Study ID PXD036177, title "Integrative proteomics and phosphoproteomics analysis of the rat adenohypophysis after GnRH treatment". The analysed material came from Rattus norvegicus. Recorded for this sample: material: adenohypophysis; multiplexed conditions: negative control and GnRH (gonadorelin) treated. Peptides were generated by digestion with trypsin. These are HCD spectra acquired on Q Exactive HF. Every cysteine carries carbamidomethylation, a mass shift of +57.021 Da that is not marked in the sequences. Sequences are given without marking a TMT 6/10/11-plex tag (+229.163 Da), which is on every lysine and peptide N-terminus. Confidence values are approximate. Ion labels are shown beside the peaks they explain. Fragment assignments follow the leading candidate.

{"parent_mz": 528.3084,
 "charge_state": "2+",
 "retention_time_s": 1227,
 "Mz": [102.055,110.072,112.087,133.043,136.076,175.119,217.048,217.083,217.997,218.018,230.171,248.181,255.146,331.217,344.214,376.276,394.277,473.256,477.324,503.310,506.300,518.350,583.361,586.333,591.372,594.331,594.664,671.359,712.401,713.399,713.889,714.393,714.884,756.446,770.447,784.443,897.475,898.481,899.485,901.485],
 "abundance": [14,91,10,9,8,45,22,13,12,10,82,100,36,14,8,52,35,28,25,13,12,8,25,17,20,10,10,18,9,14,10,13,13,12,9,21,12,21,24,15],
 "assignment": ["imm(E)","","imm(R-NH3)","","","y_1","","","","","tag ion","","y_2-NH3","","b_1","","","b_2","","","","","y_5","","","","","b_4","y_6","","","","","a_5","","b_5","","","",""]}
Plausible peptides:
  NEPTLPR [very high]
Modifications: only the fixed ones | Elemental formula: C43[13C]4H79N12[15N]O14 | Theoretical neutral mass: 1054.5974 Da | Error: +4.6 ppm | Intensity explained: 33% | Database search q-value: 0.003 | Observed mass: 1054.602 Da | Order not shown by the fragments: P3-T4